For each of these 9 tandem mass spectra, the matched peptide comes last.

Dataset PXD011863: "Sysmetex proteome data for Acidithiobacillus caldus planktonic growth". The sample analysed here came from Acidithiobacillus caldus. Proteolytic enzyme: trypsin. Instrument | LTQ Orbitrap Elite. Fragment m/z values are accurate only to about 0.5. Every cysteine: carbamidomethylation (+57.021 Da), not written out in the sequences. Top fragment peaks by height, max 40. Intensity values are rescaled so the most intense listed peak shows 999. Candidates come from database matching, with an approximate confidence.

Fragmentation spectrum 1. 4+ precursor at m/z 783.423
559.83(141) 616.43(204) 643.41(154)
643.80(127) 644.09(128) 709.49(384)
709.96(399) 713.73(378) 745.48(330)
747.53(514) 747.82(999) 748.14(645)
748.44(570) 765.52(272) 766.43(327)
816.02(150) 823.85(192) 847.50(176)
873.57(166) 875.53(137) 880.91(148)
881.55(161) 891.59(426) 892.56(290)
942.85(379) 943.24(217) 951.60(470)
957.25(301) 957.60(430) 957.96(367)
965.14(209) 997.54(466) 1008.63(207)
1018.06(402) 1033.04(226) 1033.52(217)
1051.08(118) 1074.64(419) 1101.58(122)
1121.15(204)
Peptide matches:
  YVPVAFLTPQSPAEAAAWLQSPHPLQALK, fairly high
Annotated peaks: 559.83: y10++, 616.43: y11++, 643.41: y18+++, 747.53: y21+++, 816.02: y15++, 873.57: b8-H2O, 880.91: y16++, 891.59: b8 or y25+++, 957.25: y27+++, 1101.58: y10-NH3

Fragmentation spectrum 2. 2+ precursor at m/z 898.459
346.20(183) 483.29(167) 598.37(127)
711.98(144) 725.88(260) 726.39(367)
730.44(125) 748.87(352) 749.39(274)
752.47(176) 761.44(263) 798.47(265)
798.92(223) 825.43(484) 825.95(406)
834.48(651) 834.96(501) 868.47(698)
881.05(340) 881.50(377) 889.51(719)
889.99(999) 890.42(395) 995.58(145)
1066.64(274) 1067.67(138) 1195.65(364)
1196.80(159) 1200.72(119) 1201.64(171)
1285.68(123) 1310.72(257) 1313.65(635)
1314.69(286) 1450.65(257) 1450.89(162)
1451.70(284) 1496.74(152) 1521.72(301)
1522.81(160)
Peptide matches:
  SLVWDEAENRLHAQK, high
Annotated peaks: 346.20: y3, 483.29: y4, 598.37: y10++, 725.88: b12++, 730.44: b6, 748.87: y12++, 752.47: y6, 761.44: b13++, 798.47: y13++, 825.43: b14++, 889.51: p-H2O++, 995.58: y8, 1066.64: y9, 1067.67: y9 M+1, 1195.65: y10, 1196.80: y10 M+1, 1200.72: b10, 1285.68: a11, 1310.72: y11, 1313.65: b11, 1314.69: b11 M+1, 1450.65: b12, 1496.74: y12, 1521.72: b13, 1522.81: b13 M+1

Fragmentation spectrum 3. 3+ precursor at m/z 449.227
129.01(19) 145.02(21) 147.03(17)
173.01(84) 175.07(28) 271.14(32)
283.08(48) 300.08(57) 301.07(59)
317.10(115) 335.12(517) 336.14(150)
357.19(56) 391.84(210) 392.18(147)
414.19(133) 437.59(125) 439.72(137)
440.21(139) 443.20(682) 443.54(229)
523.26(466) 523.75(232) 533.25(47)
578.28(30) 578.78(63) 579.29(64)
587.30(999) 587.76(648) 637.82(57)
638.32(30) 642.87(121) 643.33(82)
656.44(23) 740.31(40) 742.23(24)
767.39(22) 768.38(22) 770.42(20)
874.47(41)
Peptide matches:
  ATQIRDQADAEK, high
Annotated peaks: 129.01: y1-H2O, 145.02: a2, 147.03: y1, 173.01: b2, 283.08: b3-H2O, 301.07: b3, 391.84: y10+++, 414.19: b4, 443.54: p-H2O+++, 523.26: y9++, 533.25: y5, 578.28: y10-H2O++, 587.30: y10++, 637.82: y11++, 643.33: y6-H2O

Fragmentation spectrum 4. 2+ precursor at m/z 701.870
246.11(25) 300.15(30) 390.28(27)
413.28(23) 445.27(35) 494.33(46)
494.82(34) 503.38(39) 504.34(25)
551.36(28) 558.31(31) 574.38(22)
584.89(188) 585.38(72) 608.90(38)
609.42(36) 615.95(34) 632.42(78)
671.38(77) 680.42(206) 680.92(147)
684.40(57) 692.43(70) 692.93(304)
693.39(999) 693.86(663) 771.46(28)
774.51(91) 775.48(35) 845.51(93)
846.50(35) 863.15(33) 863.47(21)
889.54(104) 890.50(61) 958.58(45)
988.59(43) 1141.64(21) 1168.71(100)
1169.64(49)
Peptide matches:
  M[+15.9949]SPLLNVELSGAR, high
Annotated peaks: 246.11: y2, 390.28: y4, 445.27: b4, 503.38: y5, 558.31: b5, 584.89: y11++, 632.42: y6, 692.93: p-H2O++, 771.46: b7, 845.51: y8, 846.50: y8 M+1, 958.58: y9, 1168.71: y11, 1169.64: y11 M+1

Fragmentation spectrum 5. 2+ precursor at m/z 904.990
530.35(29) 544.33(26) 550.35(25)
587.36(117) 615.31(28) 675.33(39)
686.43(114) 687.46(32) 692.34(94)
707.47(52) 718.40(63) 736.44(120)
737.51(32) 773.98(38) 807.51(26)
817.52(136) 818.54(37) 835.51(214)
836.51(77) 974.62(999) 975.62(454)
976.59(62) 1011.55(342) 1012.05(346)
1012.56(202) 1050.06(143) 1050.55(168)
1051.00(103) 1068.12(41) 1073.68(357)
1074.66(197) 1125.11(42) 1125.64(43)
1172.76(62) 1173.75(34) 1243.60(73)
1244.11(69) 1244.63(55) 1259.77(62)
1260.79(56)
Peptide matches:
  VYVGMSVVPGLYALNAR, fairly high
Annotated peaks: 544.33: y5, 550.35: b5, 707.47: y6, 718.40: b7-H2O, 736.44: b7, 737.51: b7 M+1, 773.98: y15++, 807.51: a8, 817.52: b8-H2O, 818.54: b8-H2O M+1, 835.51: b8, 836.51: b8 M+1, 974.62: y9, 975.62: y9 M+1, 1073.68: y10, 1074.66: y10 M+1, 1172.76: y11, 1173.75: y11 M+1, 1259.77: y12, 1260.79: y12 M+1

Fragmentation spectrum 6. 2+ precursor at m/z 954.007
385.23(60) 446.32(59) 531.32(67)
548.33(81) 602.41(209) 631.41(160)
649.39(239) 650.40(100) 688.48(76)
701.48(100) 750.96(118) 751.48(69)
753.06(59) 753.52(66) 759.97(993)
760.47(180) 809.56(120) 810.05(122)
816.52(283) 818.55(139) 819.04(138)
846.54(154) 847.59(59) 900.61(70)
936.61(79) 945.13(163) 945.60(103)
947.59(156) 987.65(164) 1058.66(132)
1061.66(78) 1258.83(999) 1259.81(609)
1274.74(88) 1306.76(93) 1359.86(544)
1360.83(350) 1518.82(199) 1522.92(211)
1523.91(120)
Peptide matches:
  DGVLYTPTLTSALEGITR, high
Annotated peaks: 385.23: b4, 446.32: y4, 548.33: b5, 631.41: b6-H2O, 649.39: b6, 650.40: b6 M+1, 688.48: y6, 753.06: y14-H2O++, 809.56: y15-H2O++, 818.55: y15++, 846.54: y8, 945.13: p-H2O++, 947.59: y9, 1061.66: b10, 1258.83: y12, 1259.81: y12 M+1, 1359.86: y13, 1360.83: y13 M+1, 1518.82: b15, 1522.92: y14, 1523.91: y14 M+1

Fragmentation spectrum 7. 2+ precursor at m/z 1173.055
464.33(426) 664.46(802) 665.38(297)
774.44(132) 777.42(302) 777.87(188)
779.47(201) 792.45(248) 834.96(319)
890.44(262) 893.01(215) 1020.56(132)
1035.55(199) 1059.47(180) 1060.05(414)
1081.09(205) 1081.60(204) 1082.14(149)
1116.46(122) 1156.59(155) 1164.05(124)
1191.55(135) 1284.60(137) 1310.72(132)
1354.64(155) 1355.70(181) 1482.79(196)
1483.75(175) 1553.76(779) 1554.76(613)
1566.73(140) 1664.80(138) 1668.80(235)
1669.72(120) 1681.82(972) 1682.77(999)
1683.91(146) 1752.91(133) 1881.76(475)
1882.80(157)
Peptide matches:
  IATFEDDAGAYRQQDAEGFIK, high
Annotated peaks: 464.33: y4, 664.46: y6, 665.38: y6 M+1, 774.44: b7-H2O, 777.42: y14++, 779.47: y7, 792.45: b7, 834.96: y15++, 890.44: y8-NH3, 1035.55: y9, 1081.09: y19++, 1116.46: y20++, 1164.05: p-H2O++, 1191.55: y10, 1310.72: b12, 1354.64: y11, 1482.79: y13, 1483.75: y13 M+1, 1553.76: y14, 1554.76: y14 M+1, 1566.73: b14, 1664.80: b15-NH3, 1668.80: y15, 1669.72: y15 M+1, 1681.82: b15, 1682.77: b15 M+1, 1752.91: b16, 1881.76: b17, 1882.80: b17 M+1

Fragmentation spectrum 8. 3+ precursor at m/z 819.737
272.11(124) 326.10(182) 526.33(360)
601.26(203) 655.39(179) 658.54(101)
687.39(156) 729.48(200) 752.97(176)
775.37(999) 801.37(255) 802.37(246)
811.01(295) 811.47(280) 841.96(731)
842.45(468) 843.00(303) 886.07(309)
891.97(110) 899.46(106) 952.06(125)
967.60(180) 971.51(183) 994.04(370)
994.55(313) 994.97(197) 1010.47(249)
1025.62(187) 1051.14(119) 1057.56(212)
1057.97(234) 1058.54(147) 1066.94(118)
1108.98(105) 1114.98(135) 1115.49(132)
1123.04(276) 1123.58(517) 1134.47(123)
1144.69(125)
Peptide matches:
  SEAEAMGVPVYANLAEAVESILGH, fairly high
Annotated peaks: 326.10: y3, 526.33: y5, 601.26: b6-H2O, 655.39: y6, 775.37: b8, 841.96: y16++, 891.97: y17++, 971.51: b10, 1010.47: b20++, 1025.62: y10, 1057.56: b21-H2O++, 1066.94: b21++, 1123.04: b22++, 1134.47: b11

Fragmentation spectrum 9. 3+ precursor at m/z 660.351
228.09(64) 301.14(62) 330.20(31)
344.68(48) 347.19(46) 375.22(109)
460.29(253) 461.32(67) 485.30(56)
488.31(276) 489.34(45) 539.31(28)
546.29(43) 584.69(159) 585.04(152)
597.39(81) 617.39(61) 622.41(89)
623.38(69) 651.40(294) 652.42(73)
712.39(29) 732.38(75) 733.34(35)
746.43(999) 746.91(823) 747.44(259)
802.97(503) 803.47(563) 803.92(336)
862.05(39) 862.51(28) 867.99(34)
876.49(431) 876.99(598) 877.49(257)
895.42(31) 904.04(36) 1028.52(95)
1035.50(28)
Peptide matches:
  GGIFLYPFDTRDPAKPGK, high
Annotated peaks: 228.09: b3, 301.14: y3, 347.19: a4, 375.22: b4, 460.29: a5, 485.30: y9++, 488.31: b5, 489.34: b5 M+1, 584.69: y15+++, 597.39: y6, 622.41: y16+++, 651.40: b6, 652.42: b6 M+1, 712.39: y7, 746.43: y13++, 802.97: y14++, 876.49: y15++, 895.42: b8